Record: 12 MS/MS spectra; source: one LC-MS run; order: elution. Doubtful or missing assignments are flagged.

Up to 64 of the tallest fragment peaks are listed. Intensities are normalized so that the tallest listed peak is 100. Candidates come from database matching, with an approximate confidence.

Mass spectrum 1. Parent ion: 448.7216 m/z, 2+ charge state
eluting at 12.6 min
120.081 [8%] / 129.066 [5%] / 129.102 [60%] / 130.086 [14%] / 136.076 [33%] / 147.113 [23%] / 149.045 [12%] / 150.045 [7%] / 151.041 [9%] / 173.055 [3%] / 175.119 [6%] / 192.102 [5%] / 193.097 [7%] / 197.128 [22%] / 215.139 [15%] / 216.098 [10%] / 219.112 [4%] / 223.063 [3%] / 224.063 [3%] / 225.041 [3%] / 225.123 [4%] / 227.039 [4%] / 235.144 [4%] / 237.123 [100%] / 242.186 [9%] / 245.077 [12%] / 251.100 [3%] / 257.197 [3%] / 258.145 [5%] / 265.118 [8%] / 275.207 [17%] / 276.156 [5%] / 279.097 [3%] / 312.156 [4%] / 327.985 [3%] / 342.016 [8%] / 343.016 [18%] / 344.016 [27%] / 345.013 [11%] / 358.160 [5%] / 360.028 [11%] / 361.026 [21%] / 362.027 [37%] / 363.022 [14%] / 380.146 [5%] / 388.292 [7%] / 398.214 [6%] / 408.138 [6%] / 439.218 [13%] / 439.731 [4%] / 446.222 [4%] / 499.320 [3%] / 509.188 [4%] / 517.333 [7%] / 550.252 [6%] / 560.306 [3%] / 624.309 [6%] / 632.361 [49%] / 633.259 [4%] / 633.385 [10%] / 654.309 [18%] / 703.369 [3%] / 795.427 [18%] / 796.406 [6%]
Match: ELSQYEK (35%) / KEYEAEK (30%)
Explained peaks for the leading candidate:
  129.10 y1-H2O
  130.09 y1-NH3
  136.08 immonium Y
  147.11 y1
  215.14 a2
  225.12 b2-H2O
  258.15 y2-H2O
  276.16 y2
  312.16 b3-H2O
  439.22 y3
  550.25 y4-NH3
  654.31 y5

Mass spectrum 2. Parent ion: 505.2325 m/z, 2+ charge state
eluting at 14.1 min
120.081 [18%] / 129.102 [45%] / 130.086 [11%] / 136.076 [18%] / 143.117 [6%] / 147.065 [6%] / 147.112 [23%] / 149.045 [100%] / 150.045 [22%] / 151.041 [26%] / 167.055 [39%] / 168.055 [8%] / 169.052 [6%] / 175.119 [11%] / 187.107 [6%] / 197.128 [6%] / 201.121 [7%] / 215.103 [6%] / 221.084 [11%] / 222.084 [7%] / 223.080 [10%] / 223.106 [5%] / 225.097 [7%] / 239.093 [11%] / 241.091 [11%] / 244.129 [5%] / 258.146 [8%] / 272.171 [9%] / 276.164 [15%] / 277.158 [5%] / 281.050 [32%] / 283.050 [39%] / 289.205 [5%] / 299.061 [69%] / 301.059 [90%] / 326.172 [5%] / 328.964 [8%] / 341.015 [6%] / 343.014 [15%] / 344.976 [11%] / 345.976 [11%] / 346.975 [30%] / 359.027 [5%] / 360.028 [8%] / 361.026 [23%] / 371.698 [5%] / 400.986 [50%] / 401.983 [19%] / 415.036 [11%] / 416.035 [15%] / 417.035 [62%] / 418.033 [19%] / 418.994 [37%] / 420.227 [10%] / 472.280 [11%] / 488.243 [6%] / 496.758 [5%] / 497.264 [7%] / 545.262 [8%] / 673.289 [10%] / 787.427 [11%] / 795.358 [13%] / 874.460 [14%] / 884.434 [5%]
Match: VDSYGPDTR (75%)
Explained peaks:
  136.08 immonium Y
  175.12 y1
  187.11 a2
  215.10 b2
  276.16 y2
  488.24 y4
  545.26 y5
  795.36 y7

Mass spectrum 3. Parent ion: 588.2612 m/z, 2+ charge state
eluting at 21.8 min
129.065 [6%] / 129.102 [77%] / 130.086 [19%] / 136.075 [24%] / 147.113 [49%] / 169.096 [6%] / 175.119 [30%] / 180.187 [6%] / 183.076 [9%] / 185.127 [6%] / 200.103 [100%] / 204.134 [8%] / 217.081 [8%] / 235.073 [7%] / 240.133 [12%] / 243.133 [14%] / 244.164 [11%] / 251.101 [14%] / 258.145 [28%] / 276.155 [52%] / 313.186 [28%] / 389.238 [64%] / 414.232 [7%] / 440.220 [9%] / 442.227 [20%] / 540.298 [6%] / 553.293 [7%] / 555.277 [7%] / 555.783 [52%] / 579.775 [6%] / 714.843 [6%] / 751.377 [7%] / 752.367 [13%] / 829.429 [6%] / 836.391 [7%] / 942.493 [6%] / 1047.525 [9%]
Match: not identified

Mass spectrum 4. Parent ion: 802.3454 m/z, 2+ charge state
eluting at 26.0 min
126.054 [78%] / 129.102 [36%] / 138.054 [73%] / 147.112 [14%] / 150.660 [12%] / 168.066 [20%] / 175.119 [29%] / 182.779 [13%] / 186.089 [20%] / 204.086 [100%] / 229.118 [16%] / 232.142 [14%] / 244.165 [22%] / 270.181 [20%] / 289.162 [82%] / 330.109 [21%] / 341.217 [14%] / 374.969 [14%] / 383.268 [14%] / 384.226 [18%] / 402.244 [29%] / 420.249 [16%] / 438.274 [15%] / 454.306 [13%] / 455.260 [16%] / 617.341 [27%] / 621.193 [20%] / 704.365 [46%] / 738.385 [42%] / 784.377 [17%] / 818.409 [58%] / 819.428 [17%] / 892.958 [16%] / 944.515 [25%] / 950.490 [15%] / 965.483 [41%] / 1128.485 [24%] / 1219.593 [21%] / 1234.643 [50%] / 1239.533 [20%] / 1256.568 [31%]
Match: no peptide assigned

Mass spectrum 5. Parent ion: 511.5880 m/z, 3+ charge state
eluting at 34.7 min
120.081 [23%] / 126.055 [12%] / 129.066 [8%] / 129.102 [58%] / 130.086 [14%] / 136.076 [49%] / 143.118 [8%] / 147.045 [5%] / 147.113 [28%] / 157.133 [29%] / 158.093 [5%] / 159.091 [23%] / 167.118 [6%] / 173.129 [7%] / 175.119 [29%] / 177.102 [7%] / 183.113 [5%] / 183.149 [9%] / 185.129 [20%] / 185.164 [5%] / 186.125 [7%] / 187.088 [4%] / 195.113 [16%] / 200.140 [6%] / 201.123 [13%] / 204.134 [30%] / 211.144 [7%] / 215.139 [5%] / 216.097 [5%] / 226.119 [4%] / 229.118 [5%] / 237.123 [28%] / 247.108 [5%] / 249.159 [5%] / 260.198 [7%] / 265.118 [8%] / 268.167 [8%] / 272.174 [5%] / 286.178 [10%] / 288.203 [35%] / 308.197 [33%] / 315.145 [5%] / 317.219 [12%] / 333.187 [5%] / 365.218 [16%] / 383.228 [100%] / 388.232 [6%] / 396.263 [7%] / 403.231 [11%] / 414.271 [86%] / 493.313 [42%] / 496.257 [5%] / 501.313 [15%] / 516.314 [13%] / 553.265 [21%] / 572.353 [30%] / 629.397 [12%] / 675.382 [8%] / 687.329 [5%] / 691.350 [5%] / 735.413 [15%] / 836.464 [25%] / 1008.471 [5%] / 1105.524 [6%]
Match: AGWLPDNDKTYPR (75%)
Explained peaks:
  129.07 b2
  136.08 immonium Y
  158.09 y1-NH3
  159.09 immonium W
  175.12 y1
  272.17 y2
  315.15 b3
  553.27 y9 2+
  1008.47 y8
  1105.52 y9

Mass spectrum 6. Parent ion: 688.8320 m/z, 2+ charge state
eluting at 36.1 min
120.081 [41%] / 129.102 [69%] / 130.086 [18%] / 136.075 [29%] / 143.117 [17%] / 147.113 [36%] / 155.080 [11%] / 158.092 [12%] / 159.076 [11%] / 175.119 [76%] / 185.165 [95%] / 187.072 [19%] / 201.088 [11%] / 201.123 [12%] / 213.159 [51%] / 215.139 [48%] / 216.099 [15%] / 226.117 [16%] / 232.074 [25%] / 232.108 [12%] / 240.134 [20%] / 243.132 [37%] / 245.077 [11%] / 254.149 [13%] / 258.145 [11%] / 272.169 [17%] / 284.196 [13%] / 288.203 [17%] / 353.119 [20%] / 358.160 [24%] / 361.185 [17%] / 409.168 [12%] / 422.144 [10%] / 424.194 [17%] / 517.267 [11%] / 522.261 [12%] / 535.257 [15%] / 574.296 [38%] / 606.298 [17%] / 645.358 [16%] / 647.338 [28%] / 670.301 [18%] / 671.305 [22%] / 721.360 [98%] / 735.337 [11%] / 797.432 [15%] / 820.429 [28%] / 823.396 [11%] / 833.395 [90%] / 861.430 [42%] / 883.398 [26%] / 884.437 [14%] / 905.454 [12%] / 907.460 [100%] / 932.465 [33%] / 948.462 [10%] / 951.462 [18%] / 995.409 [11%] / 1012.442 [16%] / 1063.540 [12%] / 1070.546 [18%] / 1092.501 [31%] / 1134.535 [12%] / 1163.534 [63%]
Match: LEDASPLEIM[+15.9949]DK (80%)
Explained peaks:
  129.10 y1-H2O
  130.09 y1-NH3
  147.11 y1
  215.14 a2
  243.13 b2
  358.16 b3
  409.17 y3
  522.26 y4
  797.43 y7-CH4SO
  861.43 y7
  948.46 y8
  1134.54 y10

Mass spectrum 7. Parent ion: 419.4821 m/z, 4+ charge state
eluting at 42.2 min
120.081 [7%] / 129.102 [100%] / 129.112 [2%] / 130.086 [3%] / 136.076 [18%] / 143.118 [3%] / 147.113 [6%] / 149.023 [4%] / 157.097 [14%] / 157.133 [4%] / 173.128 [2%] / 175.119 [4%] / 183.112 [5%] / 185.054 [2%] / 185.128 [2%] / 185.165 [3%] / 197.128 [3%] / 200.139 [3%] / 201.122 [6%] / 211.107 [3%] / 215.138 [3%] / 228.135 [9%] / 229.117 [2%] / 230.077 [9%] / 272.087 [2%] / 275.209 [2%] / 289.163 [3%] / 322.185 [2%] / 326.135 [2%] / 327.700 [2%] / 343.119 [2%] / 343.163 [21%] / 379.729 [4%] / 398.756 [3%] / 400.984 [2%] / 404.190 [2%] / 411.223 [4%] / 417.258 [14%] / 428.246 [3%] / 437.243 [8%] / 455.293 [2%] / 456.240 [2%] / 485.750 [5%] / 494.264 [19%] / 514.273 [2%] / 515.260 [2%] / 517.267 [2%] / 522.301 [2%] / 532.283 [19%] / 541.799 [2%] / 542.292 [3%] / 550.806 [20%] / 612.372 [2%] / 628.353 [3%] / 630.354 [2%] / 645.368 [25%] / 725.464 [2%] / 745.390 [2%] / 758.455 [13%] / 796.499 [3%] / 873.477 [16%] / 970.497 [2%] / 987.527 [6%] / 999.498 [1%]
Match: no confident match
Some peaks fit a peptide that may have been co-isolated: GVLNDLLDNRK [z=3] - y1 147.11, b2 157.10, y3 417.26, y4 532.28, y5 645.37, y6 758.46, y7 873.48, y8 987.53

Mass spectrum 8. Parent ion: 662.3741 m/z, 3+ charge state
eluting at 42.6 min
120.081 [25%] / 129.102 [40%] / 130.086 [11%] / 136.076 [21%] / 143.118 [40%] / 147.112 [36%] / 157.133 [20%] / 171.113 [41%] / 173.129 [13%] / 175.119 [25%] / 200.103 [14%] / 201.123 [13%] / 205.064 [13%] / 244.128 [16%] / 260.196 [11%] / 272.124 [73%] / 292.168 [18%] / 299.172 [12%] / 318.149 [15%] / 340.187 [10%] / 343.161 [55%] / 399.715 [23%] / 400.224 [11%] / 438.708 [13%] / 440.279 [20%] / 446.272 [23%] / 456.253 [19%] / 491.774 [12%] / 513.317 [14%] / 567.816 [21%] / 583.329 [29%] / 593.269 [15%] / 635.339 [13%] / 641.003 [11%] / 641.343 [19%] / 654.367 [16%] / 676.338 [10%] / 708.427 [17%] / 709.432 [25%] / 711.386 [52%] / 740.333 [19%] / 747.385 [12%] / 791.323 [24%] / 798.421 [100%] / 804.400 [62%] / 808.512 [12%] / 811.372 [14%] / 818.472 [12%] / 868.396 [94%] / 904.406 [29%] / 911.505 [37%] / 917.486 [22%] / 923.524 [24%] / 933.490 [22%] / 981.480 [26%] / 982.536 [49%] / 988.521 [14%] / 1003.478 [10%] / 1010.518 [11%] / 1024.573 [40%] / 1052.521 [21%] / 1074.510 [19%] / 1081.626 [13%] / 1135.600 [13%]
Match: no peptide assigned
Some peaks fit a peptide that may have been co-isolated: DGVAIGAFAAM[+15.9949]ER [z=2] - y1 175.12, b3 272.12, b4 343.16, y5 593.27, y7 811.37, y8 868.40, y9 981.48, y10 1052.52

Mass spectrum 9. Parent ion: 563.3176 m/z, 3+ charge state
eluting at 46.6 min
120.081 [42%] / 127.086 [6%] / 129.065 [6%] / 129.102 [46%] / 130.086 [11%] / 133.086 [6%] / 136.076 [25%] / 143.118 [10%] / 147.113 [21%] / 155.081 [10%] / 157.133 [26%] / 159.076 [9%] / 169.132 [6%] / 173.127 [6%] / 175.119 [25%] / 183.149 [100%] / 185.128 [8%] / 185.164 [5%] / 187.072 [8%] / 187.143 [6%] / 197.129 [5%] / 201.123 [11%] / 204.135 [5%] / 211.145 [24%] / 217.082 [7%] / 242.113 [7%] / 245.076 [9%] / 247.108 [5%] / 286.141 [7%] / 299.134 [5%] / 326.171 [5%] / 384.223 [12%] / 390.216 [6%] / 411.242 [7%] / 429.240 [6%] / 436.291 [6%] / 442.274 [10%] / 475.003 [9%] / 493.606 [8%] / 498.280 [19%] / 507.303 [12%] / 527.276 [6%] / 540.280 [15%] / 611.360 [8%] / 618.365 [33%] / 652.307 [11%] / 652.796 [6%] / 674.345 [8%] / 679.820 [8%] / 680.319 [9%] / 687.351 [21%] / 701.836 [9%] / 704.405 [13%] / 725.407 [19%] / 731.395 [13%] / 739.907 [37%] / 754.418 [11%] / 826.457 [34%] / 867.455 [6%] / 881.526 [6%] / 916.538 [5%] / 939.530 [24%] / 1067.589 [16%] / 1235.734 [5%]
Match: KPTSIGDVSVYVPGLR (60%)
Explained peaks:
  136.08 immonium Y
  175.12 y1
  442.27 y4
  704.41 y6
  867.46 b9-H2O

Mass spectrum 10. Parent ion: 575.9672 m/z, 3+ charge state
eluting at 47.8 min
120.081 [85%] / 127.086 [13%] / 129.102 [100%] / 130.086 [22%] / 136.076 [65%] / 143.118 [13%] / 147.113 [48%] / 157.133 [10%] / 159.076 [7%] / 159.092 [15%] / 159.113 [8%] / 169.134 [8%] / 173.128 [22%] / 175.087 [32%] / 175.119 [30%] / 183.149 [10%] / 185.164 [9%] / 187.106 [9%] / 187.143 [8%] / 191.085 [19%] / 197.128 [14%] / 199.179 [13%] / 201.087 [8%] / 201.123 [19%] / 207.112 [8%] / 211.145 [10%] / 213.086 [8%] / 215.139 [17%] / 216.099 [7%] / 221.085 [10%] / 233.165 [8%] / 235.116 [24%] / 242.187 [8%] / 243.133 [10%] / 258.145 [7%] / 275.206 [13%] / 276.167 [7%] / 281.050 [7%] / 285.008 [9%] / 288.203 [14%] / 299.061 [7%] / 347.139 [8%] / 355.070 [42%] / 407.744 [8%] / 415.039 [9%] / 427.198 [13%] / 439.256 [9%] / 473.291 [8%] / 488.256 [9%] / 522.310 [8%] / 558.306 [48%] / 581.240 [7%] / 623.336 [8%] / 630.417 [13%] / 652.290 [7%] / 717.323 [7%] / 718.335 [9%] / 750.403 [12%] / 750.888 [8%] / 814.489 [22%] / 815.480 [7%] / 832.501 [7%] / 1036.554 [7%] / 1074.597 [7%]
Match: not identified

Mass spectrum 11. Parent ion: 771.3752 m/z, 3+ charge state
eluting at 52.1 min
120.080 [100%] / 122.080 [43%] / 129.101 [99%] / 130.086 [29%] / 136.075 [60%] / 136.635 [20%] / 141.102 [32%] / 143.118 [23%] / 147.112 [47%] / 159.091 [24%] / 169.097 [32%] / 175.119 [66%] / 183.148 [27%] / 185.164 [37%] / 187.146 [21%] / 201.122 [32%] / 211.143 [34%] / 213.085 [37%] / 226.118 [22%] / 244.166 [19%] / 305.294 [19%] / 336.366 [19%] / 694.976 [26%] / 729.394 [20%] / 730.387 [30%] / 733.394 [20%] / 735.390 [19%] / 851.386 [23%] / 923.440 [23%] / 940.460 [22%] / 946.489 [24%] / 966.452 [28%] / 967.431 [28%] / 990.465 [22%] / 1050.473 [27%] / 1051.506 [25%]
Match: no peptide assigned

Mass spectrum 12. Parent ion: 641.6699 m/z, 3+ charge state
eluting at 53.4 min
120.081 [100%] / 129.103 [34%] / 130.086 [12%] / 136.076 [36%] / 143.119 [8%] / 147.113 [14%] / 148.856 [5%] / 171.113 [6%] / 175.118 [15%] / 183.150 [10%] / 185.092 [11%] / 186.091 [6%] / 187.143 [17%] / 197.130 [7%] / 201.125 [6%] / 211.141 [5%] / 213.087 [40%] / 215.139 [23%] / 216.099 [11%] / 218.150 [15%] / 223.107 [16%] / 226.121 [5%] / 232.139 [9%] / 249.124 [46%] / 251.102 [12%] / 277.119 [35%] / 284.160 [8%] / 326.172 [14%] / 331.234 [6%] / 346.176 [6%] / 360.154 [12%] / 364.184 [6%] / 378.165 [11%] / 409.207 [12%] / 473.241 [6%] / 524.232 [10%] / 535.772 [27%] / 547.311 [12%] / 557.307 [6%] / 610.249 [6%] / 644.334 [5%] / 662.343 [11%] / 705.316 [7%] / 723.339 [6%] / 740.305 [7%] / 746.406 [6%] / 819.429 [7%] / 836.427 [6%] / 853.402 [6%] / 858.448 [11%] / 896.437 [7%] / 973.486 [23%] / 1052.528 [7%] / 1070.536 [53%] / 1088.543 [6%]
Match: none found

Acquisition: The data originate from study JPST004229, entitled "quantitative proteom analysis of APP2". Species sampled: Arabidopsis thaliana. The study examines how Rubisco large subunit (RbcL) in Arabidopsis is processed at its N-terminus by chloroplast aminopeptidases (MetAP1C, AMPP2) and the acetyltransferase GNAT7. It asks how disrupting this pathway affects Rubisco assembly, stimulation and stability. This dataset is a quantitative proteome analysis related to AMPP2. Cleaved with trypsin. The spectra come from Orbitrap Exploris 480, and fragmentation was by HCD.